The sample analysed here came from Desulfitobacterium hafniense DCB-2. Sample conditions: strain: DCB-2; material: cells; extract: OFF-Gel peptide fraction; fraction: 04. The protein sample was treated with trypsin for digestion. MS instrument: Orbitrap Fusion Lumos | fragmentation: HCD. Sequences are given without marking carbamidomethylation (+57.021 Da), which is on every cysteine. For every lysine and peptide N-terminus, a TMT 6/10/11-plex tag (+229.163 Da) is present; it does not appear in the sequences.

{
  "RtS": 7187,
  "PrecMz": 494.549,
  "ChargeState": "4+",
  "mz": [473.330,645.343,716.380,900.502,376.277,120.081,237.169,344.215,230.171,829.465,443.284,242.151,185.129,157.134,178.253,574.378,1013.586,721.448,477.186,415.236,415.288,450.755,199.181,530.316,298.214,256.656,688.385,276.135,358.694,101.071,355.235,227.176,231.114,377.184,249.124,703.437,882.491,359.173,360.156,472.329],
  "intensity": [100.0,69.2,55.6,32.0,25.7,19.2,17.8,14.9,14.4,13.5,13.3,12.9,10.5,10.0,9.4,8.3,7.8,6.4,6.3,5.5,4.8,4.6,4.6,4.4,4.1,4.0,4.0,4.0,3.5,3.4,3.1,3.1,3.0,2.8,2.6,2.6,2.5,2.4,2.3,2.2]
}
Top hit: NVSDALAILQFTPK
ID confidence: 0.99
Elemental formula: C85[13C]8H153N19[15N]2O25 | Explained intensity: 93% | Protein match: Large ribosomal subunit protein uL22 (rplV, B8G1X1) | Species: Desulfitobacterium hafniense
Assigned peaks: 376.277: y1 +K; 473.330: y2 +P; 237.169: y2^2+; 574.378: y3 +T; 721.448: y4 +F; 344.215: b1 +N; 443.284: b2 +V; 530.316: b3 +S; 645.343: b4 +D; 716.380: b5 +A; 829.465: b6 +L; 900.502: b7 +A; 1013.586: b8 +I; 703.437: y4-H2O; 882.491: b7-H2O; 415.288: a2; 688.385: a5; 157.134: AL-CO internal; 185.129: AL internal; 199.181: IL-CO internal; 227.176: IL internal; 231.114: FT-H2O internal; 242.151: LQ internal; 249.124: FT internal; 276.135: QF internal; 298.214: LAI internal; 355.235: ILQ internal; 359.173: QFT-H2O internal; 377.184: QFT internal; 101.071: Q immonium; 120.081: F immonium; 230.171: intact tag